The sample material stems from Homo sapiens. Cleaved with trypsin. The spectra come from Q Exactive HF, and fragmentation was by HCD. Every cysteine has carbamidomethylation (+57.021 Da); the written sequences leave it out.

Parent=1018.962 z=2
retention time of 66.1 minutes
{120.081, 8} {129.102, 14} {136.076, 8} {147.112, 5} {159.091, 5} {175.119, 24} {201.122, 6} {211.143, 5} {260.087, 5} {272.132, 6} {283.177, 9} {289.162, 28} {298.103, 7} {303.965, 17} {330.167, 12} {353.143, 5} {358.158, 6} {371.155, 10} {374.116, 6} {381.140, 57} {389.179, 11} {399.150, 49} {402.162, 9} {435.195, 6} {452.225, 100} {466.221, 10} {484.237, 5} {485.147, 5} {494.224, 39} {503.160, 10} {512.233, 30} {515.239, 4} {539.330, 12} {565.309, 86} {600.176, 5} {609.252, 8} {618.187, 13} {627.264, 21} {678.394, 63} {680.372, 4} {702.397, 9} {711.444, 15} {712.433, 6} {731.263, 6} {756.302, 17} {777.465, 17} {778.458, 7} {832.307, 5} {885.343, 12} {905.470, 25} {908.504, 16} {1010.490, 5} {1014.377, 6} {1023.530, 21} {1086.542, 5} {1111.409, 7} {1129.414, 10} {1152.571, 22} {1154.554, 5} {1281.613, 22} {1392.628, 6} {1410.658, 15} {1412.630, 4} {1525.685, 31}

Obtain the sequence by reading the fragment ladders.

The precursor ion (m/z 1018.962, charge 2+) has a neutral mass of 2035.909 Da.

With water plus a proton (19.018) as the starting point, the y ladder from the C-terminus reads:
y1 175.119: +156.101 = R
y2 289.162: +114.043 = N
y3 452.225: +163.063 = Y
y4 565.309: +113.084 = L/I
y5 678.394: +113.085 = L/I
y6 777.465: +99.071 = V
y7 908.504: +131.039 = M
y8 1023.530: +115.026 = D
y9 1152.571: +129.041 = E
y10 1281.613: +129.042 = E
y11 1410.658: +129.045 = E
y12 1525.685: +115.027 = D
Last y ion to MH+: 511.23 = a gap, left open

b ladder, read from the N-terminal end, beginning with a proton (1.007):
b? 298.103: +297.096 = a gap that fits C(+57.02) + H (order open)
b? 399.150: +101.047 = T
b? 512.233: +113.083 = L/I
b? 627.264: +115.031 = D
b? 756.302: +129.038 = E
b? 885.343: +129.041 = E
b? 1129.414: +244.071 = a gap that fits D + E, or M(+15.99) + P (order open)

Partial sequence: [297.096 Da]TLDEEEDMVLLYNR. L is written for L/I.

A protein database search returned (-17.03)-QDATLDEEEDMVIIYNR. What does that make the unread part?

- (-17.03)-QDA: calculated 297.096, observed 297.096
Peptide mass: 2035.904 Da (calculated).

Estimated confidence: 99%
Explained peaks: imm Y (136.076), y1 (175.119), y2-NH3 (272.132), y2 (289.162), b3 (298.103), internal TLD (330.167), internal LDE (358.158), a4 (371.155), internal DEE (374.116), b4-H2O (381.140), b4 (399.150), y3-NH3 (435.195), y3 (452.225), a5 (484.237), b5-H2O (494.224), internal DEEE (503.160), b5 (512.233), y4 (565.309), b6-H2O (609.252), b6 (627.264), y5 (678.394), b7 (756.302), y6 (777.465), b8 (885.343), y7 (908.504), y8 (1023.530), b10-H2O (1111.409), b10 (1129.414), y9 (1152.571), y10 (1281.613), y11 (1410.658), y12 (1525.685)